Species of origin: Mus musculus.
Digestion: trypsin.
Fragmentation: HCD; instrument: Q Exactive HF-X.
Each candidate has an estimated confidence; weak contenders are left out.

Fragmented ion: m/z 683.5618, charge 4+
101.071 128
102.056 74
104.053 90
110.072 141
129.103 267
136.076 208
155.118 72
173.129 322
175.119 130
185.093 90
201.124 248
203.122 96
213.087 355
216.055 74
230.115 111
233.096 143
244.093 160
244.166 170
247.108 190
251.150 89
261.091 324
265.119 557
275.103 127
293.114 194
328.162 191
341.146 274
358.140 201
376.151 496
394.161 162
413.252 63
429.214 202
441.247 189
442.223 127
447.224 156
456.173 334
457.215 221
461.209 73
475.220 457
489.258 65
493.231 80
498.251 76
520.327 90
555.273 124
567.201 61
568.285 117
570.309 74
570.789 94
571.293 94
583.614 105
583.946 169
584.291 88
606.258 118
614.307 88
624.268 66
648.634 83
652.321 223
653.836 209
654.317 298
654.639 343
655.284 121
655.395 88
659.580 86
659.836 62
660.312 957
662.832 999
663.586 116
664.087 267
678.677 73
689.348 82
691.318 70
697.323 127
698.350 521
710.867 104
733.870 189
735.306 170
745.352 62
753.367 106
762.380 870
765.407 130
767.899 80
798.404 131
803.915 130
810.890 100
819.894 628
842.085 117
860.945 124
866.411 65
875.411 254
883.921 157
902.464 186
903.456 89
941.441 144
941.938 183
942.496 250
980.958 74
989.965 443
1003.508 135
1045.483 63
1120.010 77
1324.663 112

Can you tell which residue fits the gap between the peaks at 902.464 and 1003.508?
Between the peaks lies a gap of 101.044, matching threonine (T), for which the residue mass is 101.048.

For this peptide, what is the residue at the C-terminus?
R, that is, arginine.

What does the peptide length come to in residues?
23 residues long.

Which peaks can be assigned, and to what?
{"175.119": "y1 +R", "489.258": "y3 +QW", "652.321": "y4 +Y", "765.407": "y5 +I", "902.464": "y6 +H", "1003.508": "y7 +T", "570.789": "y8++ +H", "614.307": "y9++ +S", "1324.663": "y10 +P", "662.832": "y10++", "442.223": "y10+++", "698.350": "y11++ +A", "733.870": "y12++ +A", "762.380": "y13++ +G", "819.894": "y14++ +D", "883.921": "y15++ +Q", "941.441": "y16++ +D", "989.965": "y17++ +P", "660.312": "y17+++", "1120.010": "y19++ +ME", "293.114": "b2 +EY", "394.161": "b3 +T", "493.231": "b4 +V", "624.268": "b5 +M", "654.317": "y10-NH3++", "689.348": "y11-H2O++", "810.890": "y14-H2O++", "875.411": "y15-NH3++", "980.958": "y17-H2O++", "1045.483": "y18-H2O++", "275.103": "b2-H2O", "376.151": "b3-H2O", "475.220": "b4-H2O", "606.258": "b5-H2O", "735.306": "b6-H2O", "102.056": "a1", "265.119": "a2", "173.129": "TV-CO internal", "185.093": "PS internal", "201.124": "TV internal", "213.087": "PD internal", "233.096": "ME-CO internal", "244.093": "DQ internal", "251.150": "HI internal", "261.091": "ME internal", "341.146": "PDQ internal", "456.173": "PDQD internal", "457.215": "VMEP internal", "461.209": "TVME internal", "101.071": "imm. Q", "104.053": "imm. M", "110.072": "imm. H", "136.076": "imm. Y", "571.293": "y8++ isotope", "941.938": "y16++ isotope"}

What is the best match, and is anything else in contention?
EYTVMEPDQDGAAPSHTHIYQWR (0.99)